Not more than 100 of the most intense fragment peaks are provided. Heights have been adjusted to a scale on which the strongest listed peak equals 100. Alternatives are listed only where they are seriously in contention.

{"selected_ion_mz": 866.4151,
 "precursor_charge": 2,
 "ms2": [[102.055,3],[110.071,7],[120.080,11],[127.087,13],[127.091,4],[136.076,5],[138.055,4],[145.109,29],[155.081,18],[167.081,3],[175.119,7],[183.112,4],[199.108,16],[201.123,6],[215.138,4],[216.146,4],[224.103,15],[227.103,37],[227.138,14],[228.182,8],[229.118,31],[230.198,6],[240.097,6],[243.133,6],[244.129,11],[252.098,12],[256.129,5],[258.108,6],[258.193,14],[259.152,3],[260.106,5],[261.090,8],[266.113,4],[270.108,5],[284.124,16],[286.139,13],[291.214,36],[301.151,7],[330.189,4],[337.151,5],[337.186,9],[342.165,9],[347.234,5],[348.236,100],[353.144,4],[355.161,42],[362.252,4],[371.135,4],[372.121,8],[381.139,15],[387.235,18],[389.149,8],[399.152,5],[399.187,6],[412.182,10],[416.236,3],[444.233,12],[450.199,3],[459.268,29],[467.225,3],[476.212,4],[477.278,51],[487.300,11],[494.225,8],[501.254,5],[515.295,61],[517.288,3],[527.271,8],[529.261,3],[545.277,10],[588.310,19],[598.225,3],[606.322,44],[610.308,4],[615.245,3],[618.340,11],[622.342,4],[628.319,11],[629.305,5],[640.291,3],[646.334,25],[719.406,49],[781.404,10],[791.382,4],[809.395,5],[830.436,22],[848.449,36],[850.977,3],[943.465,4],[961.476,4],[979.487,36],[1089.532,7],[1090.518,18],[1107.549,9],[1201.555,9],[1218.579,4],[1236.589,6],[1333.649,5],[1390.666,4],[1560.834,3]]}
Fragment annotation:
ion	m/z
immonium E	102.055
int GP-CO	127.087
intact tag	145.109
int GP	155.081
int PE-CO	199.108
int LD-CO	201.123
int EL-CO	215.138
int PE	227.103
b2	227.138
int LD	229.118
int EQ-H2O	240.097
int EL	243.133
int EQ	258.108
int QM	260.106
int ME	261.090
int GPE-H2O	266.113
int DGP	270.108
int GPE	284.124
int LDG	286.139
y1	291.214
int PEQ-H2O	337.151
b3	342.165
y2	348.236
int PEQ	355.161
int EQM-H2O	371.135
int EQM	389.149
int DGPE	399.152
b4	399.187
int GPEQ	412.182
y3-H2O	459.268
y3	477.278
y8-H2O^2	545.277
y4-H2O	588.310
y4	606.322
int PEQME	615.245
y5	719.406
y6-H2O	830.436
y6	848.449
y7-H2O	961.476
y7	979.487
y8-H2O	1089.532
y8-NH3	1090.518
y8	1107.549
y9-H2O	1218.579
y9	1236.589
y10	1333.649
y11	1390.666
Top hit: [+42.0106]-ALDGPEQMELEEGK[+144.1021]
Est. probability: 99%
Also possible: none found
Modifications: acetylation on the N-terminus and an iTRAQ 4-plex tag on K14 | Monoisotopic mass: 1730.8155 Da | Intensity explained: 66% | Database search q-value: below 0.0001 | Organism: Mus musculus

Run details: In terms of species, the sample is from Mus musculus. Protease: trypsin. Instrument | Q Exactive.